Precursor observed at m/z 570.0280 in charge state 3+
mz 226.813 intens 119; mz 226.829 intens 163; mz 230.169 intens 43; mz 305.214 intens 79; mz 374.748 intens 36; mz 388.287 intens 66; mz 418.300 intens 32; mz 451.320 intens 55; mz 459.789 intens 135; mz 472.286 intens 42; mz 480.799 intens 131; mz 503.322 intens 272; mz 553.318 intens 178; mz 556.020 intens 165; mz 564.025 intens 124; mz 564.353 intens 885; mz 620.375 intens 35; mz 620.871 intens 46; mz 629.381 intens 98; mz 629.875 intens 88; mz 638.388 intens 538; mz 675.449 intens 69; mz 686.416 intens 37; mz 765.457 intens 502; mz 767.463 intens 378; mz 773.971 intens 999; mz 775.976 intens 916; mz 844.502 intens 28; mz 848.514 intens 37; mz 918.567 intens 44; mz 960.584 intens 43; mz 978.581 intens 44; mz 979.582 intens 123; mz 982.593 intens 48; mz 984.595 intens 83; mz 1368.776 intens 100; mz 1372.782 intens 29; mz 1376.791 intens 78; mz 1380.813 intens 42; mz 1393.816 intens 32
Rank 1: [TMTpro]-IRETRPLSK[TMTpro]
Confidence in the match: good
Modified residues: a TMTpro tag on the N-terminus and a TMTpro tag on K9
Calculated monoisotopic mass: 1707.0652 Da
Precursor error: -1.8 ppm
Backbone bonds with an ion: 4 of 8
From protein: Small ribosomal subunit protein uS17 (rpsQ, Q6MJ23)
Organism: Bdellovibrio bacteriovorus
Peak assignments:
mz 226.813 intens 119 <unassigned>; mz 226.829 intens 163 <unassigned>; mz 230.169 intens 43 <unassigned>; mz 305.214 intens 79 <tag ion>; mz 374.748 intens 36 <y4^2+>; mz 388.287 intens 66 <unassigned>; mz 418.300 intens 32 <b1>; mz 451.320 intens 55 <y1>; mz 459.789 intens 135 <unassigned>; mz 472.286 intens 42 <b5-17^2+>; mz 480.799 intens 131 <b5^2+>; mz 503.322 intens 272 <y6^2+>; mz 553.318 intens 178 <unassigned>; mz 556.020 intens 165 <unassigned>; mz 564.025 intens 124 <prec-18^3+>; mz 564.353 intens 885 <prec-17^3+>; mz 620.375 intens 35 <b8-18^2+>; mz 620.871 intens 46 <b8-17^2+>; mz 629.381 intens 98 <b8^2+>; mz 629.875 intens 88 <unassigned>; mz 638.388 intens 538 <unassigned>; mz 675.449 intens 69 <a3>; mz 686.416 intens 37 <b3-17>; mz 765.457 intens 502 <unassigned>; mz 767.463 intens 378 <unassigned>; mz 773.971 intens 999 <unassigned>; mz 775.976 intens 916 <unassigned>; mz 844.502 intens 28 <unassigned>; mz 848.514 intens 37 <unassigned>; mz 918.567 intens 44 <unassigned>; mz 960.584 intens 43 <b5>; mz 978.581 intens 44 <unassigned>; mz 979.582 intens 123 <unassigned>; mz 982.593 intens 48 <unassigned>; mz 984.595 intens 83 <unassigned>; mz 1368.776 intens 100 <unassigned>; mz 1372.782 intens 29 <unassigned>; mz 1376.791 intens 78 <unassigned>; mz 1380.813 intens 42 <unassigned>; mz 1393.816 intens 32 <unassigned>

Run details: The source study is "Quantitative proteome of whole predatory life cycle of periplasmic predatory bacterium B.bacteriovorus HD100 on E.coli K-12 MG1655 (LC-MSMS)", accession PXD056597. The sample derives from Bdellovibrio bacteriovorus HD100. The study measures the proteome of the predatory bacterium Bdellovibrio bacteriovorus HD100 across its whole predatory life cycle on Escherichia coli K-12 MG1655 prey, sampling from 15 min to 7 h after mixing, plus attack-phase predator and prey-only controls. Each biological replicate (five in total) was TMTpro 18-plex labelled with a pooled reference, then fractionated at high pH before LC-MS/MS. Sample details: strain: HD100 and K-12 MG1655; material: cell pellet; genotype: wild type; medium: Ca/HEPES buffer. Digestion enzyme: trypsin. MS instrument: Orbitrap Fusion Lumos.